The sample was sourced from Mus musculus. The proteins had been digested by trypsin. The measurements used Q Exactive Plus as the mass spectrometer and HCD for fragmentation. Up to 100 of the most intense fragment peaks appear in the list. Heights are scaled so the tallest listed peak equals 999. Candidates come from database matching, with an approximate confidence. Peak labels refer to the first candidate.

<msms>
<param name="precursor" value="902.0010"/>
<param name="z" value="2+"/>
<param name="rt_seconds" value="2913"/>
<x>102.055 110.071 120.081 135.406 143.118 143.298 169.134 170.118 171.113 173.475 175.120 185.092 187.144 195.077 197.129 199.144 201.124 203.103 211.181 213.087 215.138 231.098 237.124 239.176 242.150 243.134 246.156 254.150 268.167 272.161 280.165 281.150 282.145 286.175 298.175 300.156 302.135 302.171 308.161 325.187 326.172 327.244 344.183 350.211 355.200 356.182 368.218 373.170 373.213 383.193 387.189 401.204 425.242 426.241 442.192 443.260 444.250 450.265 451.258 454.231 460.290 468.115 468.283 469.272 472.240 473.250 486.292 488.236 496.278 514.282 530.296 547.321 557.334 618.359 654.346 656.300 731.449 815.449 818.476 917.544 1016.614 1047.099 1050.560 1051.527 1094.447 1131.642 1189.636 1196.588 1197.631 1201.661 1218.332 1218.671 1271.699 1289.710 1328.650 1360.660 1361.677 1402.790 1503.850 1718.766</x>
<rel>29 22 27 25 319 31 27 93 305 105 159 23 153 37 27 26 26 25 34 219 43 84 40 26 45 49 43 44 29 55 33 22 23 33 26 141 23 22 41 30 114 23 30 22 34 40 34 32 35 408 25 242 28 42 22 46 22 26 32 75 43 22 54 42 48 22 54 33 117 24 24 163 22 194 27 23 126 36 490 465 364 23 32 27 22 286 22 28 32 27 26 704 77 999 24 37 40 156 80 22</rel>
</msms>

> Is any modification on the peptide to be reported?
Yes, the peptide has hydroxyisobutyrylation on K15.

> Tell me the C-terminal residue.
R (arginine).

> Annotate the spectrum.
175.120 y1; 246.156 y2; 460.290 y3; 547.321 y4; 618.359 y5; 731.449 y6; 818.476 y7; 917.544 y8; 1016.614 y9; 1131.642 y10; 1218.671 y11; 1289.710 y12; 1402.790 y13; 1503.850 y14; 171.113 b2; 300.156 b3; 401.204 b4; 443.260 y3-17; 530.296 y4-17; 1271.699 y12-18; 282.145 b3-18; 383.193 b4-18; 496.278 b5-18; 654.346 b7-18; 143.118 a2; 272.161 a3; 187.144 internal TI-28; 197.129 internal TI-18; 199.144 internal VV; 201.124 internal SL; 203.103 internal ET-28; 213.087 internal ET-18; 215.138 internal TI; 231.098 internal ET; 243.134 internal LE; 286.175 internal K[hydroxyisobutyryl]A; 302.135 internal SDV; 302.171 internal SK[hydroxyisobutyryl]; 326.172 internal LET-18; 344.183 internal LET; 373.170 internal ASDV; 387.189 internal IASD; 444.250 internal ASK[hydroxyisobutyryl]A; 486.292 internal LASK[hydroxyisobutyryl]; 102.055 immonium E

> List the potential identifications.
GLETIASDVVSLASK[hydroxyisobutyryl]AR
Reliability: fairly confident

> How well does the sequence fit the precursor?
The expected m/z is 901.9965, making the error +4.9 ppm.

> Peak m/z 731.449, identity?
The peak at m/z 731.449 is assigned to y6, which represents the last 6 residues (LASKAR), charge 1+.